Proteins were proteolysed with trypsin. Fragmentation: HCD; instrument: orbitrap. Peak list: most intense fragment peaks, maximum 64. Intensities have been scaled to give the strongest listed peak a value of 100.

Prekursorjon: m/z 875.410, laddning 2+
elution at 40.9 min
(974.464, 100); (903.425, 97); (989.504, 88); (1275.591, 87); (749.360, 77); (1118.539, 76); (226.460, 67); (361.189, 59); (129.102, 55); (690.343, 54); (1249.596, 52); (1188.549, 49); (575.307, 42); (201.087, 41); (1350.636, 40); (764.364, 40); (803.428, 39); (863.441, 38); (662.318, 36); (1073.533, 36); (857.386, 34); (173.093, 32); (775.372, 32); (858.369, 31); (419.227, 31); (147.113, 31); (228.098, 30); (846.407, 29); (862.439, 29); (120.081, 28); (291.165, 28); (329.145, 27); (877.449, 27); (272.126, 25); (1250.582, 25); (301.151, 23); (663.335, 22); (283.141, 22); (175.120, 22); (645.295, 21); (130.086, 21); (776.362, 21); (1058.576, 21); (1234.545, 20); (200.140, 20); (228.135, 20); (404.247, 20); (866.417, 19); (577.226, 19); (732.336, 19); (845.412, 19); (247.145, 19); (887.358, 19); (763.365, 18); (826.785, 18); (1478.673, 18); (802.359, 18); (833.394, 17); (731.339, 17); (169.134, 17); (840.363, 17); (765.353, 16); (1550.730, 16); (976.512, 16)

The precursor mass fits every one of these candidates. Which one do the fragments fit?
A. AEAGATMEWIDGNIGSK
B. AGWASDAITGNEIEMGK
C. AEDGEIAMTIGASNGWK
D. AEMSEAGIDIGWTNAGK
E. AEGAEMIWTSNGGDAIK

AEAGATMEWIDGNIGSK, labeled A.

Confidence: confident, 99%
Ion assignments: 129.102 is y1-H2O, 130.086 is y1-NH3, 147.113 is y1, 173.093 is a2, 201.087 is b2, 272.126 is b3, 291.165 is y3, 301.151 is a4, 329.145 is b4, 404.247 is y4, 575.307 is y6, 690.343 is y7, 731.339 is y14-NH3++, 775.372 is y15++, 803.428 is y8, 866.417 is precursor-H2O++, 989.504 is y9, 1118.539 is y10, 1249.596 is y11, 1350.636 is y12, 1478.673 is y14